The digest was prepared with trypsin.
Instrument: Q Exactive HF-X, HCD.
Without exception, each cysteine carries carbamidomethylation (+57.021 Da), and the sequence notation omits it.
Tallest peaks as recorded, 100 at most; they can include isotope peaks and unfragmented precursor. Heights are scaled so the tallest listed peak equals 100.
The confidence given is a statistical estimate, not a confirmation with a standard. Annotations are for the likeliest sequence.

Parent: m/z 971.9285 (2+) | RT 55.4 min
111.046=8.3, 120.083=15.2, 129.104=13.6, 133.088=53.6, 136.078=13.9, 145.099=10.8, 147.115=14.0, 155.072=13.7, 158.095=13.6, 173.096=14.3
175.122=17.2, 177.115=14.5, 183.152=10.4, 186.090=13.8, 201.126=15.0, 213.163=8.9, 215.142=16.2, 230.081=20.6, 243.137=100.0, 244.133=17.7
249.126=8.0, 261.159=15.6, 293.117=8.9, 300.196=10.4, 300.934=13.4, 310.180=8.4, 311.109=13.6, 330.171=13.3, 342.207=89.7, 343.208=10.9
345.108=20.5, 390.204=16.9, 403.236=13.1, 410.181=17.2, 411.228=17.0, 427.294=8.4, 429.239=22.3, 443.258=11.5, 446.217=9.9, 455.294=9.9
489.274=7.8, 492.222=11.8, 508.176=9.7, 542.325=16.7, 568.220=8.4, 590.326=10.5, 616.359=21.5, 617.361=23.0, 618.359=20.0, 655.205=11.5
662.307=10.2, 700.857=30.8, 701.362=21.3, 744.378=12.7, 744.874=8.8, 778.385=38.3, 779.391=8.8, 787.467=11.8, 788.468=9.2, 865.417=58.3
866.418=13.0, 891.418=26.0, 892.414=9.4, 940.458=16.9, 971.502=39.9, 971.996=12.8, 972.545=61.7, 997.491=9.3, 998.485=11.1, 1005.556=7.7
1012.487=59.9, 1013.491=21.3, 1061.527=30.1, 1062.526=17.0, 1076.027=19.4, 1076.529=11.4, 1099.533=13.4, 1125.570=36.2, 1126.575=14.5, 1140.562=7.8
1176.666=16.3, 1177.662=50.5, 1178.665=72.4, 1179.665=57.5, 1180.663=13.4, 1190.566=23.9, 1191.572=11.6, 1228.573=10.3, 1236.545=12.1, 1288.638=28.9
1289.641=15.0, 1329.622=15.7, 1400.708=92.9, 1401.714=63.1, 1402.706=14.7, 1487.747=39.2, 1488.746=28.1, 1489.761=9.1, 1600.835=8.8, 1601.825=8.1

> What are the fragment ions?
{"175.122": "y1", "403.236": "y3", "778.385": "y6", "865.417": "y7", "1012.487": "y8", "1125.570": "y9", "1288.638": "y10", "230.081": "b2", "345.108": "b3", "508.176": "b4", "655.205": "b5", "158.095": "y1-NH3", "120.083": "Imm-F", "136.078": "Imm-Y", "779.391": "y6 13C", "866.418": "y7 13C", "1013.491": "y8 13C", "1126.575": "y9 13C", "1289.641": "y10 13C"}

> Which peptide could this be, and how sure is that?
NDDYM(+15.99)YLFSPYDVER, high

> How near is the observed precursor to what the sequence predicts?
The deviation from the calculated m/z of 971.9118 is +17.2 ppm.

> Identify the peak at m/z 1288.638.
The m/z 1288.638 peak is y10, meaning the last 10 residues (YLFSPYDVER), charge 1+.